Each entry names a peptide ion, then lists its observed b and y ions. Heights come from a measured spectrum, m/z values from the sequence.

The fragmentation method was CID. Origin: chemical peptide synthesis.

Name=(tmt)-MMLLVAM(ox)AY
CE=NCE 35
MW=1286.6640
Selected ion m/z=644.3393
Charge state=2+
#Product m/z  Rel. Int.  annotation
253.118  13  y(2)
400.154  17  y(3)
471.191  50  y(4)
570.259  20  y(5)
605.335  10  b(3)
683.343  7  y(6)
718.419  37  b(4)
817.488  100  b(5)
888.525  37  b(6)
1035.560  33  b(7)
1106.597  3  b(8)

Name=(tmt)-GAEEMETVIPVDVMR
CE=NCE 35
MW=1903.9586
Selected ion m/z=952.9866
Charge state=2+
#Product m/z  Rel. Int.  annotation
287.192  3  b(1)
306.159  1  y(2)
358.229  6  b(2)
405.228  41  y(3)
487.271  20  b(3)
520.255  4  y(4)
616.314  34  b(4)
619.323  1  y(5)
716.376  78  y(6)
747.354  19  b(5)
829.460  33  y(7)
876.397  36  b(6)
928.528  11  y(8)
977.445  32  b(7)
1029.576  35  y(9)
1076.513  62  b(8)
1158.619  17  y(10)
1189.597  100  b(9)
1289.659  28  y(11)
1385.718  3  b(11)
1418.702  16  y(12)
1500.745  22  b(12)
1547.744  7  y(13)
1599.814  2  b(13)
1618.781  4  y(14)
1730.854  6  b(14)

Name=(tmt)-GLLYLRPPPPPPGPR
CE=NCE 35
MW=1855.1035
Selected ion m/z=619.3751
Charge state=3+
#Product m/z  Rel. Int.  annotation
262.153  3  y(5)(2+)
272.172  1  y(2)
287.192  2  b(1)
310.679  4  y(6)(2+)
359.206  9  y(7)(2+)
400.276  4  b(2)
407.732  5  y(8)(2+)
426.246  4  y(4)
456.259  14  y(9)(2+)
473.308  100  b(6)(2+)
513.360  13  b(3)
521.834  8  b(7)(2+)
523.299  7  y(5)
534.309  4  y(10)(2+)
570.361  9  b(8)(2+)
590.851  8  y(11)(2+)
667.413  12  b(10)(2+)
672.383  3  y(12)(2+)
676.423  18  b(4)
715.940  6  b(11)(2+)
717.404  12  y(7)
728.925  4  y(13)(2+)
764.466  2  b(12)(2+)
785.467  4  y(14)(2+)
789.507  13  b(5)
792.977  12  b(13)(2+)
814.457  13  y(8)
841.503  6  b(14)(2+)
911.510  67  y(9)
945.608  6  b(6)

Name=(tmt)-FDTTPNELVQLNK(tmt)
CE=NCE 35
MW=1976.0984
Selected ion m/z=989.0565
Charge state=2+
#Product m/z  Rel. Int.  annotation
376.276  13  y(1)
377.239  11  b(1)
490.319  23  y(2)
492.266  73  b(2)
593.313  24  b(3)
603.403  24  y(3)
642.380  1  y(9)(2+)
692.904  3  y(10)(2+)
694.361  52  b(4)
731.461  37  y(4)
830.530  22  y(5)
905.457  7  b(6)
943.614  27  y(6)
1034.499  24  b(7)
1072.656  7  y(7)
1147.583  23  b(8)
1186.699  5  y(8)
1246.652  31  b(9)
1283.752  100  y(9)
1374.710  20  b(10)
1384.800  15  y(10)
1485.847  42  y(11)
1487.794  13  b(11)
1600.874  12  y(12)
1601.837  15  b(12)

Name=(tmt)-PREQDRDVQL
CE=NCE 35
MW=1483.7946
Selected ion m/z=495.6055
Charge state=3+
#Product m/z  Rel. Int.  annotation
242.166  12  b(2)(2+)
306.687  4  b(3)(2+)
359.229  8  y(3)
370.716  8  b(4)(2+)
428.230  37  b(5)(2+)
437.225  8  y(7)(2+)
474.256  12  y(4)
483.324  4  b(2)
506.280  21  b(6)(2+)
563.794  100  b(7)(2+)
612.367  4  b(3)
613.328  46  b(8)(2+)
630.357  17  y(5)
677.357  54  b(9)(2+)

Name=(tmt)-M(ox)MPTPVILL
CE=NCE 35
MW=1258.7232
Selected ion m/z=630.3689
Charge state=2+
#Product m/z  Rel. Int.  annotation
245.186  17  y(2)
358.270  8  y(3)
508.246  100  b(2)
554.391  11  y(5)
706.347  14  b(4)
902.468  22  b(6)
1015.552  39  b(7)

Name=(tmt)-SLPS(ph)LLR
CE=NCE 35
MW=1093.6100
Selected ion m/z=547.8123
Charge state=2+
#Product m/z  Rel. Int.  annotation
175.119  79  y(1)
288.203  25  y(2)
317.202  5  b(1)
389.715  2  y(6)(2+)
401.287  24  y(3)
430.286  8  b(2)
527.339  23  b(3)
568.285  13  y(4)
665.338  4  y(5)
694.337  14  b(4)
778.422  2  y(6)
807.422  40  b(5)
920.506  100  b(6)

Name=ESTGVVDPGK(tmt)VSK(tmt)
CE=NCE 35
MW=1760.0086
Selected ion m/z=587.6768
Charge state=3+
#Product m/z  Rel. Int.  annotation
217.082  1  b(2)
281.692  2  y(3)(2+)
375.151  3  b(4)
376.276  19  y(1)
460.321  4  y(4)(2+)
463.308  23  y(2)
474.219  12  b(5)
488.831  5  y(5)(2+)
537.358  100  y(6)(2+)
562.376  25  y(3)
573.288  67  b(6)
594.871  31  y(7)(2+)
600.327  10  b(10)(2+)
644.405  98  y(8)(2+)
649.861  11  b(11)(2+)
688.315  13  b(7)
693.377  3  b(12)(2+)
693.940  11  y(9)(2+)
722.450  9  y(10)(2+)
772.974  7  y(11)(2+)
785.368  1  b(8)
816.490  2  y(12)(2+)